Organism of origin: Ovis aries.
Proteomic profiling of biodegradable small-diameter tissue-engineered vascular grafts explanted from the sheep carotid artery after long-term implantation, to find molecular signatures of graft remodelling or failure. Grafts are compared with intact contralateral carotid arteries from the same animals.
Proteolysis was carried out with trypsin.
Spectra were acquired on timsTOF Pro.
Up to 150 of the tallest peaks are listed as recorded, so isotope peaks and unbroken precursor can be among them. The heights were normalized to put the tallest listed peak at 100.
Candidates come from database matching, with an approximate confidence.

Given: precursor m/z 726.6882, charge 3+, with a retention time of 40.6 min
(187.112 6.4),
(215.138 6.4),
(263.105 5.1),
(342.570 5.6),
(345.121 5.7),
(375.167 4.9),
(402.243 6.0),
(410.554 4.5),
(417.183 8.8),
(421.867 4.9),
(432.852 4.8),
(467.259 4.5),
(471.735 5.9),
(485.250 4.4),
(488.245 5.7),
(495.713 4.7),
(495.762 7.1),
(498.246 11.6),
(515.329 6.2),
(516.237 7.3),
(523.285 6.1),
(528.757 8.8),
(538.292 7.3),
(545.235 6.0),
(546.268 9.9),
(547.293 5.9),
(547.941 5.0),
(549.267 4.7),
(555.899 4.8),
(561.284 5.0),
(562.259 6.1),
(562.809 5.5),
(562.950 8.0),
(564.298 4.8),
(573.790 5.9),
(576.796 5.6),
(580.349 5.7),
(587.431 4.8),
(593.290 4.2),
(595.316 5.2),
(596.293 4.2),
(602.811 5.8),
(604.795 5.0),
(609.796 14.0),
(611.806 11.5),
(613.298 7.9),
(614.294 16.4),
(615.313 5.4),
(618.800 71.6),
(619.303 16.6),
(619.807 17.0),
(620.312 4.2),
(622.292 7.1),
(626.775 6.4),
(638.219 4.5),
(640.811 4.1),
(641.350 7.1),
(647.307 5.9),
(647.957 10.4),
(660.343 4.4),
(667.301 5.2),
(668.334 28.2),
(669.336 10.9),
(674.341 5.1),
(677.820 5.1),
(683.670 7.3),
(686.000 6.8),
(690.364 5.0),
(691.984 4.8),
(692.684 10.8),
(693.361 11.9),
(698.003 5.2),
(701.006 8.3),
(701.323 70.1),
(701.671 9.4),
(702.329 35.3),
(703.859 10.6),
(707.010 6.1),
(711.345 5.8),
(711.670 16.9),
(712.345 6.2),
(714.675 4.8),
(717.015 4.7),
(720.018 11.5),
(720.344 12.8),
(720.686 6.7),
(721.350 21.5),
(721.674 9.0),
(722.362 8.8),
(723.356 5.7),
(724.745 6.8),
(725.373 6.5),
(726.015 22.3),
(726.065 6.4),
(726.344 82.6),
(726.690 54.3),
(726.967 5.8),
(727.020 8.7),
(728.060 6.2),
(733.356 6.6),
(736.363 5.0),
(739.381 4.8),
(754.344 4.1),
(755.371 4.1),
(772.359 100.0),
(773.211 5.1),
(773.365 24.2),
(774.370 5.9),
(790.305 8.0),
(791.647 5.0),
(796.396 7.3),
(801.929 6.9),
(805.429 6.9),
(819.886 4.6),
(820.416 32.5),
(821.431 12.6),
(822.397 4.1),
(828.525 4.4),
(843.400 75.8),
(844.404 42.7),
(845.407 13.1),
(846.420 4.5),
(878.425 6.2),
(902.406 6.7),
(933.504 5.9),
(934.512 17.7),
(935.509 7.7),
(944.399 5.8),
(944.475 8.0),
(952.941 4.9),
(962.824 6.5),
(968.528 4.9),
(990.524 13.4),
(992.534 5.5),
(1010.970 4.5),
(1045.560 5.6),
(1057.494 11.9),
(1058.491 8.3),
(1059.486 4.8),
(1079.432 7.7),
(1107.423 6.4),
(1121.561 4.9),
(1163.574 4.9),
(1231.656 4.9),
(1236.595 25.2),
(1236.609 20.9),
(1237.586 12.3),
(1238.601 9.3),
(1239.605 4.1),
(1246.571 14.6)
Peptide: AGYSDKVVIGMDVAASEFYR
Reliability: near certain, 99%
Next best: nothing close
Modified residues: none | Chemical formula: C97H148N24O31S | Error: -1.6 ppm | Intensity explained: 48% | Bonds covered: 12 of 19 | Precursor neutral mass: 2177.043 Da
Ions assigned: 772.359 [y6]; 843.400 [y7]; 618.800 [b12++]; 701.323 [y5]; 726.690 [precursor+++]; 844.404 [y7 13C]; 702.329 [y5 13C]; 820.416 [b8]; 668.334 [b13++]; 1236.595 [b12]; 773.365 [y6 13C]; 721.350 [b7]; 619.807 [b12++ 13C2]; 619.303 [b12++ 13C]; 614.294 [y4]; 609.796 [b12-H2O++]; 990.524 [b10]; 845.407 [y7 13C2]; 693.361 [a7]; 1057.494 [y9]; 703.859 [b14++]; 417.183 [int IGMD]; 727.020 [precursor+++ 13C]; 1058.491 [y9 13C]; 495.762 [b10++]; 622.292 [b6]; 471.735 [y8++]; 774.370 [y6 13C2]; 933.504 [b9]; 561.284 [b11++]; 1121.561 [b11]; 739.381 [b15++]; 1059.486 [y9 13C2]; 467.259 [b9++]; 485.250 [y3]; 620.312 [b12++ 13C3]; 754.344 [y6-H2O]